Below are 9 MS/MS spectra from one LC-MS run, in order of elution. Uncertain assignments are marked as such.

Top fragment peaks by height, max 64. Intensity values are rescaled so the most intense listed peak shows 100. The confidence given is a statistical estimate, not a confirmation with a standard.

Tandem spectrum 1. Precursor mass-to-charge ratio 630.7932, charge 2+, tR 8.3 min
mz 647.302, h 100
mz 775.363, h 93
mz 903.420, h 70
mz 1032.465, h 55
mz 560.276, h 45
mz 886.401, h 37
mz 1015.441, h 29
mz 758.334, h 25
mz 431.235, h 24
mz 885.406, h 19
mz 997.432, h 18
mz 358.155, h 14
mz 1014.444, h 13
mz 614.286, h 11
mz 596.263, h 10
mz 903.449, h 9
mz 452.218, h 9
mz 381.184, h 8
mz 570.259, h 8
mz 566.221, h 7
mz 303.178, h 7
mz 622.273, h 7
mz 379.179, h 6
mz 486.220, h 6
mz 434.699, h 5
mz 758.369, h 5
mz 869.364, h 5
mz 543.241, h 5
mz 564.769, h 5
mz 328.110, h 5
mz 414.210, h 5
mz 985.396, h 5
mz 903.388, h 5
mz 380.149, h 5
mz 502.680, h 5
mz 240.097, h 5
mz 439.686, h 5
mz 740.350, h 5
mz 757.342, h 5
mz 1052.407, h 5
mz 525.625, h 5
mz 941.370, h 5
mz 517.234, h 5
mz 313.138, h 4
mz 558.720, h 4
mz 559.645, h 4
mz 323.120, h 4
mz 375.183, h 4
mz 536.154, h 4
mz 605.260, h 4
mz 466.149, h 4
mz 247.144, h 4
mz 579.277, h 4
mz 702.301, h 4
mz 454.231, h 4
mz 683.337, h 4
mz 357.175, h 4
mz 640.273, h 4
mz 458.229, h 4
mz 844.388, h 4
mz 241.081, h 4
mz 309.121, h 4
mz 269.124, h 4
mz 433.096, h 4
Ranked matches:
- DLEQQSEQQR, very high
Mods: none
From protein: Prefoldin subunit 6 (PFDN6, Q17Q89)
Taxon: Bos taurus
Annotation:
y2 303.178
b3 358.155
y6-H2O++ 379.179
y3-NH3 414.210
y3 431.235
y7++ 452.218
b4 486.220
y4-NH3 543.241
y4 560.276
y9-NH3++ 564.769
b5-H2O 596.263
b5 614.286
precursor-NH3++ 622.273
y5 647.302
y6-H2O 757.342
y6-NH3 758.334
y6 775.363
y7-H2O 885.406
y7-NH3 886.401
y7 903.420
b8-NH3 941.370
y8-H2O 1014.444
y8-NH3 1015.441
y8 1032.465

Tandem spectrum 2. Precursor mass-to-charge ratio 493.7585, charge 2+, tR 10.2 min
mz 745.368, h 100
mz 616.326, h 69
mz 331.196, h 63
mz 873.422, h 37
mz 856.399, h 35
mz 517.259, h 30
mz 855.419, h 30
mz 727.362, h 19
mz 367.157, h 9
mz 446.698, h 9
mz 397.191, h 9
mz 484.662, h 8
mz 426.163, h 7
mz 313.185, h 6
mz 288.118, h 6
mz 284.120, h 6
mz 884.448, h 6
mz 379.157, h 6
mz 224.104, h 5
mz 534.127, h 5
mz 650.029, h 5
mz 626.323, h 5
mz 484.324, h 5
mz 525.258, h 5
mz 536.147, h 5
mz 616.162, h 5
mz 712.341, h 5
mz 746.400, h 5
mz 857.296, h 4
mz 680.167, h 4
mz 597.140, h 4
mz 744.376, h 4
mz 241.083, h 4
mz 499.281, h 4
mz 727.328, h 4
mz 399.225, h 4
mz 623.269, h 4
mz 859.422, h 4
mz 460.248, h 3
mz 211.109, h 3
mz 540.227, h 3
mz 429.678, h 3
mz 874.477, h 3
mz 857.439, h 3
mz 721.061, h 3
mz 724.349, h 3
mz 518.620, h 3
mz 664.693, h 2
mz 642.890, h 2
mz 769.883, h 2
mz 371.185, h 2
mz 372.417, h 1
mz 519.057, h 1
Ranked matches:
- IQEVGEPSK, very high
Mods: none
From protein: Translocation protein SEC62 (SEC62, F1MUP3)
Taxon: Bos taurus
Annotation:
int. GEP 284.120
y3-H2O 313.185
y3 331.196
y5 517.259
y6 616.326
y7-H2O 727.362
y7 745.368
y8-H2O 855.419
y8-NH3 856.399
y8 873.422

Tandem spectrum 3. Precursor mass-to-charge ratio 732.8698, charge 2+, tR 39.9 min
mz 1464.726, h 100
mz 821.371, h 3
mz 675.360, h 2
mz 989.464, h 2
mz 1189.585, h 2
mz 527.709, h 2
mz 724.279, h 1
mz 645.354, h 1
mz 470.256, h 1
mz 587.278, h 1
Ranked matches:
- DRDVTFSPASIEK, high
Mods: none
Annotation:
b5 587.278
y12++ 675.360
b7 821.371
b9 989.464
b11 1189.585
precursor 1464.726

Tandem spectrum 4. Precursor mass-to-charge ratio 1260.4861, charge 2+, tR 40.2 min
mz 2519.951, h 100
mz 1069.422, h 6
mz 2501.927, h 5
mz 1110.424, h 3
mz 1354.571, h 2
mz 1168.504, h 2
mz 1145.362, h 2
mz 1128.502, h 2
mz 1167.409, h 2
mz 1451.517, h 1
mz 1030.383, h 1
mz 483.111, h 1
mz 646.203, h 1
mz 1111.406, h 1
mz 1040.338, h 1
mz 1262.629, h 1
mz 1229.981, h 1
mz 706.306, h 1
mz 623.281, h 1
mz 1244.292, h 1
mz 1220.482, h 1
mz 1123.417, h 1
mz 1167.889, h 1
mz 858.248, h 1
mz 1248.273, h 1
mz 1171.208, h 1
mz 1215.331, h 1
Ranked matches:
- NADM[Oxidation]SEDMQQDAVDC[Carbamidomethyl]ATQAM[Oxidation]EK, low
- NADMSEDM[Oxidation]QQDAVDC[Carbamidomethyl]ATQAM[Oxidation]EK, very low
Annotation, assuming the first:
b6-H2O 646.203
y6-NH3 706.306
y9 1069.422
y19++ 1110.424
y10 1168.504
y12 1354.571
b13 1451.517
precursor 2519.951

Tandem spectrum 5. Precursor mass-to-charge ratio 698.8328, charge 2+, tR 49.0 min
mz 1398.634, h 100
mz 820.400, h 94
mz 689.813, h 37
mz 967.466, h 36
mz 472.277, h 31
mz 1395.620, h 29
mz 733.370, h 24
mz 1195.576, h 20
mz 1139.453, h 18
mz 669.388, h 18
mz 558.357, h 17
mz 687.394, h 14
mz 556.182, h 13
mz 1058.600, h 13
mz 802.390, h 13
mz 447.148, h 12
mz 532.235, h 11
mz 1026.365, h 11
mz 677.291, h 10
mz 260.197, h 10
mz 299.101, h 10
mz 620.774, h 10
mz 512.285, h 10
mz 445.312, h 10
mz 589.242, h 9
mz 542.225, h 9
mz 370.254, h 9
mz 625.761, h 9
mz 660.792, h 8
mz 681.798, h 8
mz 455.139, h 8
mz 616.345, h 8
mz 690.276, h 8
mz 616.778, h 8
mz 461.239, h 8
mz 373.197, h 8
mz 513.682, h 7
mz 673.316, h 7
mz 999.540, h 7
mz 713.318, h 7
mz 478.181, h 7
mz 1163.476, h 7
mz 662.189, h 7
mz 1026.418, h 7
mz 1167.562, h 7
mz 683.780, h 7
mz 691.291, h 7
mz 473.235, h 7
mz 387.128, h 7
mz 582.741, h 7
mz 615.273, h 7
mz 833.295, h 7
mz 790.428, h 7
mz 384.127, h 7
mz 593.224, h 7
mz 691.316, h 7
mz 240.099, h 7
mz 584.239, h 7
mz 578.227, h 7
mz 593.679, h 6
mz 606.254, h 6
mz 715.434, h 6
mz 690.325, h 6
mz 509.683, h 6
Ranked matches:
- NSDLFSSSSPLDK, high
Mods: none
From protein: WASH complex subunit 2A (WASHC2A, F1MTG3)
Taxon: Bos taurus
Annotation:
y4 472.277
y7 733.370
y8-H2O 802.390
y8 820.400
y9 967.466
y11 1195.576

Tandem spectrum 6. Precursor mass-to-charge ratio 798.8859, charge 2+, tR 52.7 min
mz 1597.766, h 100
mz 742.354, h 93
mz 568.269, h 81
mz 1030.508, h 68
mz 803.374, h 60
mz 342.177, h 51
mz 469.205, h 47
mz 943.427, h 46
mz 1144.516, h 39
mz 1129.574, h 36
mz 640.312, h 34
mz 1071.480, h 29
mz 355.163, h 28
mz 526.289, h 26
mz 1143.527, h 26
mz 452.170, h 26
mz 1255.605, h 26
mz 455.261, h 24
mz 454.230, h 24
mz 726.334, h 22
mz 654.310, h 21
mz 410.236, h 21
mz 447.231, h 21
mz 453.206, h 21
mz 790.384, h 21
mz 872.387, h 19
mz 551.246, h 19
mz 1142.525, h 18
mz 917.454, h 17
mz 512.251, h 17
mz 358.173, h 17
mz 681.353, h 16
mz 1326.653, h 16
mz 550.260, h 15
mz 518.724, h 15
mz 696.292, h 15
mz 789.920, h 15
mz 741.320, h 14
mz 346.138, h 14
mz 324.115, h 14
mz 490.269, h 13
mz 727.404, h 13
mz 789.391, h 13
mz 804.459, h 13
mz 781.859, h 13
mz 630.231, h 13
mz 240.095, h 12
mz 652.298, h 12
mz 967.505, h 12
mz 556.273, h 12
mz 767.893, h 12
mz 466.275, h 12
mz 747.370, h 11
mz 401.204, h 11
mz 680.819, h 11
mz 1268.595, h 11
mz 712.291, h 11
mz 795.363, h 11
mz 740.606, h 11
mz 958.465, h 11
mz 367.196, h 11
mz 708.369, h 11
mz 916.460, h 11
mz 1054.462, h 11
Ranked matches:
- AAQALAQAFYDGSAGR, high
Mods: none
From protein: Kelch domain containing 4 (KLHDC4, A0A3Q1MDQ6)
Taxon: Bos taurus
Annotation:
b4 342.177
y5 447.231
b5 455.261
b8-NH3 708.369
precursor-NH3++ 790.384
y8 872.387
y9 943.427
y10-NH3 1054.462
y10 1071.480
y11 1142.525
y12 1255.605
y13 1326.653

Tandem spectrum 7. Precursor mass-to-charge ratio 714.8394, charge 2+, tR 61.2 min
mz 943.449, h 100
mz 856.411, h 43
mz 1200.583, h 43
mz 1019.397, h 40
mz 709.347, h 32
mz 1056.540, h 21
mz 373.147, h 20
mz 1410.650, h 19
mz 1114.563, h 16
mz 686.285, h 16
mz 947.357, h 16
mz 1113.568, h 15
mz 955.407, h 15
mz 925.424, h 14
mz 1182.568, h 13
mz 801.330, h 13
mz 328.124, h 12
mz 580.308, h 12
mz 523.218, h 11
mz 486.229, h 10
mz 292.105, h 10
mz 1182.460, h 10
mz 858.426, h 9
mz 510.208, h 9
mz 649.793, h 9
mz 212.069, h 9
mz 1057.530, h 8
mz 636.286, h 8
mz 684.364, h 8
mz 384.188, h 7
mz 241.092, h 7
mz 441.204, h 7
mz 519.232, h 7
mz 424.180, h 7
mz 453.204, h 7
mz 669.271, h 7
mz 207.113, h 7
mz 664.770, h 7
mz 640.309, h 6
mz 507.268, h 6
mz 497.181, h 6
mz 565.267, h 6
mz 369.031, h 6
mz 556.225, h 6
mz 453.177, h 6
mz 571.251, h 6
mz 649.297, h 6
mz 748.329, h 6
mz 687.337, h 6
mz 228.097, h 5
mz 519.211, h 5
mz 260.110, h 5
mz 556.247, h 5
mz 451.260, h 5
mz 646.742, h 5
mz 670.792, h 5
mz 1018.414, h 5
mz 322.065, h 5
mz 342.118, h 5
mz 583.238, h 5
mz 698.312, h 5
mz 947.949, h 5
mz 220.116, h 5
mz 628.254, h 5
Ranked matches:
- NNSGLSFEELYR, very high
Mods: none
From protein: Cullin-3 (CUL3, A0AAA9T669)
Taxon: Bos taurus
Annotation:
b2-NH3 212.069
b4 373.147
y3 451.260
b5 486.229
b6-NH3 556.247
y4 580.308
y11-NH3++ 649.297
y11-NH3++ iso1 649.793
y5 709.347
y6 856.411
y7-H2O 925.424
y7 943.449
y8 1056.540
y9 1113.568
y9 iso1 1114.563
y10-H2O 1182.568
y10 1200.583

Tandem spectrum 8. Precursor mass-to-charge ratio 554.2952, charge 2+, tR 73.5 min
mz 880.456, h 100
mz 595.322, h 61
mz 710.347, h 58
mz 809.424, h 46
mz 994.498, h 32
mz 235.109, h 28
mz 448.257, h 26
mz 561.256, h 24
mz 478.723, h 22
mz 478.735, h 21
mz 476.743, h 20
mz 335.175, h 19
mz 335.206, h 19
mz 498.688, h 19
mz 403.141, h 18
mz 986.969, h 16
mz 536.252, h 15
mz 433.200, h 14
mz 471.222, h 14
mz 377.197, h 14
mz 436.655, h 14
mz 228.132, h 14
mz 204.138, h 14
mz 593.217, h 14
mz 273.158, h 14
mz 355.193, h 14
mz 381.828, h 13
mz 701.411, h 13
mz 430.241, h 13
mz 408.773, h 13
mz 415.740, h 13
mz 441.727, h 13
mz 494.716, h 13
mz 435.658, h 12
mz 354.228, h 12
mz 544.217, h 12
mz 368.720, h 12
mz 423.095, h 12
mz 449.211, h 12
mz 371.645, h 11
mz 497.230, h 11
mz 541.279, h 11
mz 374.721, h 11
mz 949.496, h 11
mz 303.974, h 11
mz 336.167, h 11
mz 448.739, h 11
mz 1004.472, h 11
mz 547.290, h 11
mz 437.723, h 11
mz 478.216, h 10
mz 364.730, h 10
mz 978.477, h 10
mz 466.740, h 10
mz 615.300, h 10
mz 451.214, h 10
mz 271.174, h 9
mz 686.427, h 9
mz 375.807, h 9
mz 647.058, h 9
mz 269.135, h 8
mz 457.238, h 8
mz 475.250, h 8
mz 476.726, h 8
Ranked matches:
- INAVDFLMGK, very high
Mods: none
From protein: UDP-glucose ceramide glucosyltransferase-like 1 (UGGT2, A0AAA9RVW3)
Taxon: Bos taurus
Annotation:
y2 204.138
b2 228.132
a3 271.174
y3 335.175
y4 448.257
int. VDFL 475.250
y5 595.322
y6 710.347
y7 809.424
y8 880.456
y9 994.498

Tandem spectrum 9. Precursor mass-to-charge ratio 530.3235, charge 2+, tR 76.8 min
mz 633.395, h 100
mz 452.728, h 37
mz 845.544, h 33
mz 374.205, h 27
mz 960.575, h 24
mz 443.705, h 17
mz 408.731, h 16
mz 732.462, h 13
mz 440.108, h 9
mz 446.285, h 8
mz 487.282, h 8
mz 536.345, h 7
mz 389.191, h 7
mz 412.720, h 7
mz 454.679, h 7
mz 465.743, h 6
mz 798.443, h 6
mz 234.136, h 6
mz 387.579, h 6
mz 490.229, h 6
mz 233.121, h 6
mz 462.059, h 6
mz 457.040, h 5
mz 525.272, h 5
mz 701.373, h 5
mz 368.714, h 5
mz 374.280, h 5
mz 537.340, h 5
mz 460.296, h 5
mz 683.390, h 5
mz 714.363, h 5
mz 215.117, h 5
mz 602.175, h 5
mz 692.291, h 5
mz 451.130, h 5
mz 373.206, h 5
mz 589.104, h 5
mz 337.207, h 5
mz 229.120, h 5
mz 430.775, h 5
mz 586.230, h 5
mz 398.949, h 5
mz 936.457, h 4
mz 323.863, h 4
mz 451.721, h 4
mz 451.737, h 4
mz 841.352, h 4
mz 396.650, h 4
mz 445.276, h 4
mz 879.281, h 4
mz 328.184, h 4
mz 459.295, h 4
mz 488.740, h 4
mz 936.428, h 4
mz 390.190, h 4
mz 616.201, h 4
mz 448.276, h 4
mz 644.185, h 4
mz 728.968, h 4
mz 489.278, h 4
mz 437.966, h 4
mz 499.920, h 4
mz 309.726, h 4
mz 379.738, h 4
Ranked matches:
- VDLVPYLLK, very high
Mods: none
From protein: DnaJ heat shock protein family (Hsp40) member C13 (DNAJC13, A0AAA9SZH0)
Taxon: Bos taurus
Annotation:
b3 328.184
int. PYL 374.205
y4 536.345
y5 633.395
y6 732.462
y7 845.544
y8 960.575

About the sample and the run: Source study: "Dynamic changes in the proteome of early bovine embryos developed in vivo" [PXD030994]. Material from Bos taurus was analysed. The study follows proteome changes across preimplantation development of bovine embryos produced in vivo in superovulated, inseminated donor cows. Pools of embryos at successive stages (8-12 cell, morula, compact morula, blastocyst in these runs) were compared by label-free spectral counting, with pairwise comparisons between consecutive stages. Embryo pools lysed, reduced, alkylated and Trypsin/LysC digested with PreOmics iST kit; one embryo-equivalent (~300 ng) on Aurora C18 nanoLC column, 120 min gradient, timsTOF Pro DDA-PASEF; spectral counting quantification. Conditions of this sample: strain: Holstein (donor dams); material: pooled embryos; setting: developed in vivo; time: 8-12 cell stage. The protein sample was treated with trypsin for digestion. Acquisition was done on timsTOF Pro.